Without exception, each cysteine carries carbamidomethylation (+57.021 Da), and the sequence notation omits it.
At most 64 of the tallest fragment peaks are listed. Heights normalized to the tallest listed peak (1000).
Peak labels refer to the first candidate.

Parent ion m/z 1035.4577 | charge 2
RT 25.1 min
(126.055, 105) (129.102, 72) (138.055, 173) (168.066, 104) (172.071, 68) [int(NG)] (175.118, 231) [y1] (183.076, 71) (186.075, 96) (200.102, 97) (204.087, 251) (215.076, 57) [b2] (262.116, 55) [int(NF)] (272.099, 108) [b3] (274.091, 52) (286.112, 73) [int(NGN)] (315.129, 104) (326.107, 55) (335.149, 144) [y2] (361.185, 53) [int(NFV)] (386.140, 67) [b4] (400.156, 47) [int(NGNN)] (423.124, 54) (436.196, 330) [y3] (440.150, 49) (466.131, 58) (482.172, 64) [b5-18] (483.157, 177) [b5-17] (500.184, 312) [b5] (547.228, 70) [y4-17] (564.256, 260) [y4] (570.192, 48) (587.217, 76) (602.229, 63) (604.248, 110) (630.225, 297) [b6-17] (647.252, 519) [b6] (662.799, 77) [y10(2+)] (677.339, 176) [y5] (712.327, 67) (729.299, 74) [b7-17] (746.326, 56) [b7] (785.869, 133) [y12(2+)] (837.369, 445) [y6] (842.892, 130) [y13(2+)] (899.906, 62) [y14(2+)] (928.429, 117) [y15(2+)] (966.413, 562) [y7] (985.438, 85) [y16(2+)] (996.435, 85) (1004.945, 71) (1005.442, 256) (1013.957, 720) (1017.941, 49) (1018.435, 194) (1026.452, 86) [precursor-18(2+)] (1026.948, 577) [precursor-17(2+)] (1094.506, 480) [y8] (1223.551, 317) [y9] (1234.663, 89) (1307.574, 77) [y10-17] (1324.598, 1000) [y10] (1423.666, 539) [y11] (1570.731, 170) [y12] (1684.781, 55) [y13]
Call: (carb)-GNGNNFVTEKECLQTCR [confident]
Chemical formula: C82H132N28O31S2
Precursor mass error: -2.2 ppm
Backbone bonds with an ion: 16 of 16
From protein: Protein AMBP (AMBP, P02760)
Protein positions: 266-282
Taxon: Homo sapiens
Neutral mass: 2068.901 Da

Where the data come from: The sample was sourced from Homo sapiens. The study characterises the normal human urinary proteome and endogenous peptidome as a reference for biomarker discovery. Urine from six healthy individuals was separated by ultrafiltration into a protein fraction and an endogenous peptide fraction, which were each fractionated and analysed by LC-MS/MS in duplicate injections. Sample details: material: urine; clinical group: healthy; extract: protein fraction (ultrafiltration retentate, digested); fraction: fraction 3-5; method: LC-MS/MS, Q Exactive. Fragmentation was done with HCD.